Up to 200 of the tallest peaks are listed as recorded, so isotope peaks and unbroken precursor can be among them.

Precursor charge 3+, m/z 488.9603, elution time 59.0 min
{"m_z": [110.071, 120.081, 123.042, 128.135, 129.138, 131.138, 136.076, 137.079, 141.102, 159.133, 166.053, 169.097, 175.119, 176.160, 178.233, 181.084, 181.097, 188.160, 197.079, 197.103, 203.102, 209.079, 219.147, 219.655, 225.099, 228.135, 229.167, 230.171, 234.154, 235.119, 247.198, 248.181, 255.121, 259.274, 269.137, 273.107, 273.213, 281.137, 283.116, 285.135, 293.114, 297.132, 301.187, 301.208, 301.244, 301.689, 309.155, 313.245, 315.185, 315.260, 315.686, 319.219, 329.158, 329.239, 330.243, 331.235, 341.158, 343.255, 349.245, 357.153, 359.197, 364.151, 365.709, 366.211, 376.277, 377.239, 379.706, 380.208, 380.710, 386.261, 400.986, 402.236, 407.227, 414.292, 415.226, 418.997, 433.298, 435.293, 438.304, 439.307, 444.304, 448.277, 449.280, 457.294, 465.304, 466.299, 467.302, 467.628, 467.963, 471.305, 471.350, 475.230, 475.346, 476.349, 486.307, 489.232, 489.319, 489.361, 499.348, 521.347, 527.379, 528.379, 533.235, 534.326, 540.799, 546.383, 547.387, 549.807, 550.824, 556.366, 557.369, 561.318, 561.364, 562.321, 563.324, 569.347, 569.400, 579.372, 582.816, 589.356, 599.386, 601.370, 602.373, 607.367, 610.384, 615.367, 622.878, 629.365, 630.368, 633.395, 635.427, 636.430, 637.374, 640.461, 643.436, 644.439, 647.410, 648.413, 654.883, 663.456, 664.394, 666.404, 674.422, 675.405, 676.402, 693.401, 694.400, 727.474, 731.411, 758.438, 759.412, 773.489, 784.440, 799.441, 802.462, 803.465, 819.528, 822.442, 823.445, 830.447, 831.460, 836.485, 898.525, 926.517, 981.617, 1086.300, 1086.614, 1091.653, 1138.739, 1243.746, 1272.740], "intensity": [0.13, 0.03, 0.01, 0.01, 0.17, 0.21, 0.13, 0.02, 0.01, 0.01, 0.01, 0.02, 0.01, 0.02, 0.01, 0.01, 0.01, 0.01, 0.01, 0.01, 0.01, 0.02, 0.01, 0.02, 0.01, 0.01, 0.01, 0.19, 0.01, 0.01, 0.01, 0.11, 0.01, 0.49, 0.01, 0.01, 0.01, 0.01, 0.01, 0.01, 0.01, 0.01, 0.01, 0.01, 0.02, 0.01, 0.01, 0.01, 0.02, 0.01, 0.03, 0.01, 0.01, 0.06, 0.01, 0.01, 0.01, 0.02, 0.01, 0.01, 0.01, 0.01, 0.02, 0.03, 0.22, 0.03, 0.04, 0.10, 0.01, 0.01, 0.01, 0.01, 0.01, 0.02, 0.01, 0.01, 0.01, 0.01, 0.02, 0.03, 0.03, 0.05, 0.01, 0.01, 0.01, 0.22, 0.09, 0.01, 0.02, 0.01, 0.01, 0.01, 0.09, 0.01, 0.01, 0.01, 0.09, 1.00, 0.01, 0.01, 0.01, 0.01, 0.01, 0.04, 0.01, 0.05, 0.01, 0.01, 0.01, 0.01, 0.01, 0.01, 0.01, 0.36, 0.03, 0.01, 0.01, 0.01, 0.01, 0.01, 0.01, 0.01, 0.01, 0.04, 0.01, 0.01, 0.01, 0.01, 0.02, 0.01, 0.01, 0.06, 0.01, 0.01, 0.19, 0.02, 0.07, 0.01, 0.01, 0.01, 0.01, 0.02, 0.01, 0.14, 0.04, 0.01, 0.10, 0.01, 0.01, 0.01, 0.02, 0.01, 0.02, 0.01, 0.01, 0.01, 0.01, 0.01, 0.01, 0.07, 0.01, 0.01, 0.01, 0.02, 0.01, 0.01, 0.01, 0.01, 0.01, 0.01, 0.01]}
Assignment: [TMT6plex]-FANIM[Oxidation]PAVK[TMT6plex] (confidence 99%)
Modified residues: a TMT 6/10/11-plex tag on the N-terminus, oxidation on M5 and a TMT 6/10/11-plex tag on K9
Chemical formula: C62[13C]8H115N13[15N]2O16S
Theoretical neutral mass: 1463.8576 Da
Mass error: +1.0 ppm
Intensity explained: 34%
Bond coverage: 8 of 8
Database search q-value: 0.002
Organism: Bacillus subtilis
Observed mass: 1463.859 Da
Explained peaks: b3 562.321; y1 376.277; tag reporter 131.138; y4 643.436; tag ion 230.171; tag reporter 129.138; b4 675.405; y2 475.346; a4 647.410; b2 448.277; y3 546.383; a3 534.326; b4 M+1 676.402; b1 377.239; immonium F 120.081; b3 M+1 563.324; y4 M+1 644.439; b5 822.442; b5-CH4SO 758.438; y3 M+1 547.387; b2 M+1 449.280; a1 349.245; a4 M+1 648.413; p-CH4SO^3+ 467.628; y2 M+1 476.349; tag reporter 128.135; b5 M+1 823.445

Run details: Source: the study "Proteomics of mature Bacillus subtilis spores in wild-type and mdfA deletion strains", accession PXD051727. Organism(s): Bacillus subtilis PY79. The sample: strain: PY79; material: mature spores; extract: high pH reversed-phase peptide fraction; fraction: 7. The sample was digested using trypsin. Instrument of acquisition: Orbitrap Fusion.